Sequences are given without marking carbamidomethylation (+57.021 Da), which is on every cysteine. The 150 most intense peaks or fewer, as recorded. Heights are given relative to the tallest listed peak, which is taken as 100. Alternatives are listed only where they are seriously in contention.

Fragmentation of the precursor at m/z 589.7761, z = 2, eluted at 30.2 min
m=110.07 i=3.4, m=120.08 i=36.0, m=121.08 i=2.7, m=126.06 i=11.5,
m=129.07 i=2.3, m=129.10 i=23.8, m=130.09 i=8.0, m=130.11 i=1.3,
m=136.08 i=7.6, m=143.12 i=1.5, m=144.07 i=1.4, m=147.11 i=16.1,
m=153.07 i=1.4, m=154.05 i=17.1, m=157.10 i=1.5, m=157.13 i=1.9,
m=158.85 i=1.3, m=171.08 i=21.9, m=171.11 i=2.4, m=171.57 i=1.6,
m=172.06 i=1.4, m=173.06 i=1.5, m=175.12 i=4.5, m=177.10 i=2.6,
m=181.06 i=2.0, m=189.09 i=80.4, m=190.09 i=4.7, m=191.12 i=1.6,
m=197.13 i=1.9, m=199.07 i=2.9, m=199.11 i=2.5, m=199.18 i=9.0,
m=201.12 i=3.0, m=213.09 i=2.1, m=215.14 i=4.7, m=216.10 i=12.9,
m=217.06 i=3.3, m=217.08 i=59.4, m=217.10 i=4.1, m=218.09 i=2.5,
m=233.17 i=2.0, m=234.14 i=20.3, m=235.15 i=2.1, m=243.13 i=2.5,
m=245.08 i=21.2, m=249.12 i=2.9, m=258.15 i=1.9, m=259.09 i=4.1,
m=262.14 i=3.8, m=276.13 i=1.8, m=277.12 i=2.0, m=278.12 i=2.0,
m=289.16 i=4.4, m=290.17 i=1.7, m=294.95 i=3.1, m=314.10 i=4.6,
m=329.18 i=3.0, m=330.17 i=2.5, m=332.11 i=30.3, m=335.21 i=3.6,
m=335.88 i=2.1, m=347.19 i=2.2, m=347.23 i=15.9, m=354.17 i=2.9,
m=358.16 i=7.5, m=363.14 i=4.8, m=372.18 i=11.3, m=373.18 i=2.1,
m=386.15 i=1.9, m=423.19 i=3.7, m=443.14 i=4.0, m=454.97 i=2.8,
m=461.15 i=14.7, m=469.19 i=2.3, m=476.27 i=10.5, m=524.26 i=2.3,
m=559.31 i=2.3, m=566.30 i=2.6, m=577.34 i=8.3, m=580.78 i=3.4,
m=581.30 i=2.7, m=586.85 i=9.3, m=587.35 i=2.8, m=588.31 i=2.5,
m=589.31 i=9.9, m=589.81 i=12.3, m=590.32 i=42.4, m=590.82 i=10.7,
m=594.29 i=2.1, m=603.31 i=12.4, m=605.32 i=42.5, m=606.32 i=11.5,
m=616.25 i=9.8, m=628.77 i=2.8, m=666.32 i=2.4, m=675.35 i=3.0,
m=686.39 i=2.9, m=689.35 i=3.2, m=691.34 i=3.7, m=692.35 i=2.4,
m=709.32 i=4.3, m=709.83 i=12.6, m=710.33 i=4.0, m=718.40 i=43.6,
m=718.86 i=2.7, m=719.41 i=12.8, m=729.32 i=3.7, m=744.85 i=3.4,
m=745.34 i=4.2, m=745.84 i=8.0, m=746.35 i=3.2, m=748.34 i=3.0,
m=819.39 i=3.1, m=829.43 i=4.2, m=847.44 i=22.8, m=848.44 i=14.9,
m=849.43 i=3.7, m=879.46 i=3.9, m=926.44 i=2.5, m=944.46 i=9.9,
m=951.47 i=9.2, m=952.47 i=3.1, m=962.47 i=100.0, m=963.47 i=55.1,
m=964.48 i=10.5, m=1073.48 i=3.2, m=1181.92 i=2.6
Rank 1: SEDEIEELSK, probability 0.99
Mods: none | Error: +2.2 ppm | Backbone bonds with an ion: 8 of 9 | Protein: Chitinase domain-containing protein 1 (CHID1, Q9BWS9) | Protein positions: 166-175 | Measured neutral mass: 1177.538 Da | Stretches of unproven order: S1-E2
Peak labels:
129.10: y1-H2O
130.09: y1-NH3
130.11: y1-H2O isotope
147.11: y1
189.09: a2
190.09: a2 isotope
199.07: b2-H2O
201.12: int(LS)
215.14: int(EI-CO)
217.08: b2
218.09: b2 isotope
234.14: y2
235.15: y2 isotope
243.13: int(EI)
245.08: int(ED)
259.09: int(EE)
314.10: b3-H2O
330.17: int(ELS)
332.11: b3
347.23: y3
354.17: int(EIE-H2O)
358.16: int(DEI)
372.18: int(EIE)
373.18: int(EIE) isotope
443.14: b4-H2O
461.15: b4
476.27: y4
580.78: precursor-H2O++
605.32: y5
606.32: y5 isotope
718.40: y6
719.41: y6 isotope
829.43: y7-H2O
847.44: y7
848.44: y7 isotope
944.46: y8-H2O
962.47: y8
963.47: y8 isotope
964.48: y8 2nd isotope

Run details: Derived from Homo sapiens. Acquired with HCD fragmentation.